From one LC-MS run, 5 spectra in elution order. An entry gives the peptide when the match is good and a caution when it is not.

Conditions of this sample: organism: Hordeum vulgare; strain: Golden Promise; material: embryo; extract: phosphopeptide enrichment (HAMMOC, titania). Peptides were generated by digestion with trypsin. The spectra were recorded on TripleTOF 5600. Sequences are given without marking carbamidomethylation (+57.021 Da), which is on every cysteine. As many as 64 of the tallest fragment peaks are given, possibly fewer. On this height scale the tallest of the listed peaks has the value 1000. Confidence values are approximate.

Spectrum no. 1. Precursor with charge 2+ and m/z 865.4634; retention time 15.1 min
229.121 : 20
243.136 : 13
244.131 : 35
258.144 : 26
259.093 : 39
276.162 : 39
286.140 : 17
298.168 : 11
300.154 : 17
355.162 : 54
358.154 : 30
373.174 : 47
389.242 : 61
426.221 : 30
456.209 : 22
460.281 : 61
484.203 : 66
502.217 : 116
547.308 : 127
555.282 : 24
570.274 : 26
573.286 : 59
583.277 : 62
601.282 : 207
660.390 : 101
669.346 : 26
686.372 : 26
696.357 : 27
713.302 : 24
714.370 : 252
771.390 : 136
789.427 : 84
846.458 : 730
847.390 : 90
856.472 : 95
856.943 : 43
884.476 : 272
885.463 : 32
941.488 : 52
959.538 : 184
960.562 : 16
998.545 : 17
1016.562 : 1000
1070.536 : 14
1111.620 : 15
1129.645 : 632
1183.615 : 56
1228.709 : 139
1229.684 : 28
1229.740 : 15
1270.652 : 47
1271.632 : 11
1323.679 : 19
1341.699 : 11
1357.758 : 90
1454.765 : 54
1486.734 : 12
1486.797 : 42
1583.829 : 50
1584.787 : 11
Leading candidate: SGVEEVLGLGELSALEK (confidence 0.99)
Mass error: -1.3 ppm | Residues the ladder does not order: S1-V3
Fragment assignments: {"y10": 1016.562, "y8": 846.458, "y11": 1129.645, "b9": 884.476, "b7": 714.370, "b6": 601.282, "y9": 959.538, "y12": 1228.709, "b8": 771.390, "y5": 547.308, "b5": 502.217, "y6": 660.390, "p-H2O++": 856.472, "y13": 1357.758, "y7": 789.427, "b5-H2O": 484.203, "b6-H2O": 583.277, "y3": 389.242, "y4": 460.281, "a6": 573.286, "b12": 1183.615, "b4-H2O": 355.162, "b15": 1454.765, "b10": 941.488, "b16": 1583.829, "b4": 373.174, "b13": 1270.652, "p-NH3++": 856.943, "y14": 1486.797, "int(EE)": 259.093, "b3": 244.131, "b7-H2O": 696.357, "a7": 686.372, "y2-H2O": 258.144, "b14-H2O": 1323.679, "y10-H2O": 998.545, "int(GVE)": 286.140, "int(LGE)": 300.154, "y11-H2O": 1111.620, "b11": 1070.536, "int(EL)": 243.136, "b14": 1341.699}

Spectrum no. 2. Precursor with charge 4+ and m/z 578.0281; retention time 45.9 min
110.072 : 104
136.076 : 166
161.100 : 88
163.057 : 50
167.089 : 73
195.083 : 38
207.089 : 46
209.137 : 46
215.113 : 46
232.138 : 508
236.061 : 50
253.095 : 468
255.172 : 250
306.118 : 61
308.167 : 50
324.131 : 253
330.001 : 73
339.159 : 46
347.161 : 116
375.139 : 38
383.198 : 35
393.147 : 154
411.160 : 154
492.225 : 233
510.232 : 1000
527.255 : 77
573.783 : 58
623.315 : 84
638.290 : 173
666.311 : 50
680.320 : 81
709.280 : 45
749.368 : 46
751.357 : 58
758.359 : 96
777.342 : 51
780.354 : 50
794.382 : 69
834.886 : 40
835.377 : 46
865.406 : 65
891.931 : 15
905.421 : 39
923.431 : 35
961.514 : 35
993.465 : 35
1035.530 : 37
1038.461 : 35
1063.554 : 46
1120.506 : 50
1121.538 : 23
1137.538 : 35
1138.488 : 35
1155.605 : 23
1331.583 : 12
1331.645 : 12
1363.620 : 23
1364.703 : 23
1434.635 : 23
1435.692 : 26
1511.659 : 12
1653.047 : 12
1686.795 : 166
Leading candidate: DHASVQINIGHVDENGLYDGR (confidence 0.99)
Mass error: +0.0 ppm | Residues the ladder does not order: D1-H2, I7-N8, N15-G16, L17-Y18, G20-R21
Fragment assignments: {"b5": 510.232, "y2": 232.138, "b2": 253.095, "b3": 324.131, "b5-H2O": 492.225, "b6": 638.290, "Y immonium": 136.076, "b16": 1686.795, "b4-H2O": 393.147, "b4": 411.160, "y3": 347.161, "H immonium": 110.072, "b14++": 758.359, "y5": 623.315, "y7": 794.382, "b8": 865.406, "b3-H2O": 306.118, "y7-NH3": 777.342, "y12++": 666.311, "y10-NH3": 1120.506, "y2-NH3": 215.113, "b14-H2O++": 749.368, "b16-NH3++": 835.377, "b16-H2O++": 834.886, "y8-H2O": 905.421, "b10": 1035.530, "y8": 923.431, "y9": 1038.461, "y10": 1137.538, "b17-NH3++": 891.931, "y12": 1331.583}

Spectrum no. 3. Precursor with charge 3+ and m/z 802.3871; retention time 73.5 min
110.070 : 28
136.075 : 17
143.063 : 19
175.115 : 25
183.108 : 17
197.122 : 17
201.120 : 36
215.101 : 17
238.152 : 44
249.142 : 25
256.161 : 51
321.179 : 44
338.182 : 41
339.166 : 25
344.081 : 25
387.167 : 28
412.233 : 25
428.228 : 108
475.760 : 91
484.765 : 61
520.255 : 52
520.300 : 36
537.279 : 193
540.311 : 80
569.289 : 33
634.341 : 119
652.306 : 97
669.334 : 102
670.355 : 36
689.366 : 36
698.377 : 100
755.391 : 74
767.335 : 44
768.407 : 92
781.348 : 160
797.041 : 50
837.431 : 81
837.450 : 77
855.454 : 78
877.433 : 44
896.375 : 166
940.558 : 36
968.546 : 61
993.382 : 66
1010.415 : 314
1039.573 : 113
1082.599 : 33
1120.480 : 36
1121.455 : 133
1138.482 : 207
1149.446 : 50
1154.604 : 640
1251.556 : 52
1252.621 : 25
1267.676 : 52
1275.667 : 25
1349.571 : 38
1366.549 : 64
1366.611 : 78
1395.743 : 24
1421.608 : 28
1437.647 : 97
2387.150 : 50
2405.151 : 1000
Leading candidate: HRVFEVSLADLQNDEDQAYR (confidence 0.99)
Mass error: -0.5 ppm | Residues the ladder does not order: H1-V3, Q17-A18, Y19-R20
Fragment assignments: {"p": 2405.151, "b10": 1154.604, "y8": 1010.415, "y9": 1138.482, "y4": 537.279, "y7": 896.375, "y6": 781.348, "y9-NH3": 1121.455, "b11++": 634.341, "b9": 1039.573, "b7++": 428.228, "b5": 669.334, "b12++": 698.377, "y5": 652.306, "y12": 1437.647, "b6": 768.407, "b8-H2O++": 475.760, "b7-H2O": 837.431, "b4": 540.311, "y11": 1366.611, "b7": 855.454, "b13++": 755.391, "y8-NH3": 993.382, "b8": 968.546, "b8++": 484.765, "y4-NH3": 520.255, "y10": 1251.556, "b11": 1267.676, "y13-NH3++": 767.335, "b15++": 877.433, "y2": 338.182, "y11-NH3": 1349.571, "b12-H2O++": 689.366, "y9-H2O": 1120.480, "b10-NH3++": 569.289, "H immonium": 110.070, "b12": 1395.743, "Y immonium": 136.075, "b3++": 197.122}

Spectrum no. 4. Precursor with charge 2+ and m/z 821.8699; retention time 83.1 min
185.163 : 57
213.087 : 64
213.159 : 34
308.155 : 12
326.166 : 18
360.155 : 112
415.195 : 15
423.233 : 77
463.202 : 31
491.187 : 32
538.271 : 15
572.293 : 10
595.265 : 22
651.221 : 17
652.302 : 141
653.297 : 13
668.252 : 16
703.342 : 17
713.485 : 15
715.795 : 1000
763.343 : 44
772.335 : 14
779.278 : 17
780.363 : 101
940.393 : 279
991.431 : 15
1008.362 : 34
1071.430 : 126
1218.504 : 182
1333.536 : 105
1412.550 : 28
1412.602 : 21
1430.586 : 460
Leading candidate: VIPDFMCQGGDFTR (confidence 0.99)
Mass error: -1.6 ppm | Residues the ladder does not order: F12-R14
Fragment assignments: {"y12++": 715.795, "y12": 1430.586, "y8": 940.393, "y10": 1218.504, "y6": 652.302, "y9": 1071.430, "int(PDF)": 360.155, "y11": 1333.536, "y7": 780.363, "y3": 423.233, "int(PD)": 213.087, "a2": 185.163, "y7-NH3": 763.343, "b2": 213.159, "y12-H2O": 1412.550, "int(PDFMC)": 651.221, "b6": 703.342, "b8": 991.431, "y4": 538.271, "y13++": 772.335}

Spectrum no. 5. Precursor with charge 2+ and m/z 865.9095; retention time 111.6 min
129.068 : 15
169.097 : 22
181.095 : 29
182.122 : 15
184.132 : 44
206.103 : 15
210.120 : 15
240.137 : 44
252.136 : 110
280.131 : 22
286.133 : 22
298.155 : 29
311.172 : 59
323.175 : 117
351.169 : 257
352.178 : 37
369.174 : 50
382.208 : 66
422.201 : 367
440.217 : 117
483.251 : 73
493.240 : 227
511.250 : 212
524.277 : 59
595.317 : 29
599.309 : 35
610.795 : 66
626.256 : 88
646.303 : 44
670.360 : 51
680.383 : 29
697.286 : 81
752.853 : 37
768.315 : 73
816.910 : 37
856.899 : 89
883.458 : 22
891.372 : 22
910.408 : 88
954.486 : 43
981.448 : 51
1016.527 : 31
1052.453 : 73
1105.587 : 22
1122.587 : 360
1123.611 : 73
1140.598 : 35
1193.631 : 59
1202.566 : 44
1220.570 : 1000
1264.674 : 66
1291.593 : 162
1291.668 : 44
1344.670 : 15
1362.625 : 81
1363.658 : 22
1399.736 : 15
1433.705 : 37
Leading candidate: EPAAAAPAAAAAAAGAS[Phospho]PSK (confidence 0.55); else EPAAAAPAAAAAAAGASPS[Phospho]K (confidence 0.40)
Too few site-determining ions to place the modification firmly.
Fragment assignments (best match): {"y14": 1220.570, "b5-H2O": 422.201, "y14-H3PO4": 1122.587, "b4-H2O": 351.169, "b6-H2O": 493.240, "b6": 511.250, "y15": 1291.593, "b5": 440.217, "p-H2O++": 856.899, "y6": 626.256, "y10": 910.408, "y7": 697.286, "y16": 1362.625, "a6": 483.251, "y8": 768.315, "y16-H3PO4": 1264.674, "int(PAAAA)": 382.208, "y14++": 610.795, "int(PAAA)": 311.172, "y15-H3PO4": 1193.631, "y11": 981.448, "y8-H3PO4": 670.360, "b4": 369.174, "y15++": 646.303, "y14-H2O": 1202.566, "y12-H3PO4": 954.486, "y18++": 752.853, "p-H3PO4++": 816.910, "y17": 1433.705, "y7-H3PO4": 599.309, "b13-H2O": 1016.527, "int(PA)": 169.097, "b3-H2O": 280.131, "y11-H3PO4": 883.458}